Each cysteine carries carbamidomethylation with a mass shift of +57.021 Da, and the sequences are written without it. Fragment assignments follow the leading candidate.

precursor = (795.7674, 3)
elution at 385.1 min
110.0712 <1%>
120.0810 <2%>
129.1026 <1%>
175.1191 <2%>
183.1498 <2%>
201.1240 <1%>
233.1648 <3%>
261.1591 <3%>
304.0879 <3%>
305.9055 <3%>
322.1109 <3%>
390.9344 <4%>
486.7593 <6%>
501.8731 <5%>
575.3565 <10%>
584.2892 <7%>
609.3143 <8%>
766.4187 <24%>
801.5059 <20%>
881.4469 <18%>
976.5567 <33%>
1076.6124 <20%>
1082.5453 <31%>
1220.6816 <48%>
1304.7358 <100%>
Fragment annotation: y1 = 175.1191, y5 = 575.3565, y7 = 801.5059, y11 = 1304.7358, b6 = 609.3143, b10 = 881.4469, int. VT = 201.1240, imm(H) = 110.0712, imm(F) = 120.0810
Best hit: HIGMVAGGTGVTPMFQLLSSILR (prob. 0.90)
Chemical formula: C106H177N29O29S2; Explained intensity: 45%; Bond coverage: 6 of 22; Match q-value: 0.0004; Species: Toxoplasma gondii; Neutral mass: 2384.280 Da; Order not fixed by the main ion series: H1-A6, G7-G10, V11-T12, P13-Q16, S19-L22

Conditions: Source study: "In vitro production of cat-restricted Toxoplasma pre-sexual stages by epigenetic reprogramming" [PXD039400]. The study covers Homo sapiens and Toxoplasma gondii RH. The sample: strain: RH AP2XII-1 mAID / AP2XI-2 mAID; material: infected human foreskin fibroblast cells; genotype: AP2XII-1 and AP2XI-2 conditional double knockdown (auxin-inducible degron); treatment: indole-3-acetic acid (AP2 depletion); time: 48 h; medium: DMEM with 10% fetal bovine serum. Digestion of the proteins employed trypsin. Note that the instrument was Q Exactive HF.